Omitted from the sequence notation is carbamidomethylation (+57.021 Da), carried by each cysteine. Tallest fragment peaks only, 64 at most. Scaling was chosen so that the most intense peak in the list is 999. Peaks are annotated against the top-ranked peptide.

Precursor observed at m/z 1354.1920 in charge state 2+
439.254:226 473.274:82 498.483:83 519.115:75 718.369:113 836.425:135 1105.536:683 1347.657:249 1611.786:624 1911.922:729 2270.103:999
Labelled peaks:
* 1911.922 = y17
* 1105.536 = y10
* 1611.786 = y14
* 1347.657 = y12
* 439.254 = b4
* 836.425 = y7
* 473.274 = y4
What it could be:
  PLLDPLFSNVTYLEPGDSFELNAR 90%
Modifications: none
Elemental formula: C124H187N29O39
Calculated mass: 2706.3541 Da
Mass error: +5.7 ppm
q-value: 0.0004
Order taken from the database: P1-D4, P5-F7, S8-V10, T11-Y12, L13-E14, P15-D17, S18-E20, L21-R24

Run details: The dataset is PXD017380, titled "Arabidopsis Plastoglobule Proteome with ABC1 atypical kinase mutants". Derived from Arabidopsis thaliana. The sample: strain: Col-0; time: 2.5 weeks growth; medium: soil, 16 hour photoperiod. Enzyme used for proteolysis: trypsin. These spectra were measured on Q Exactive.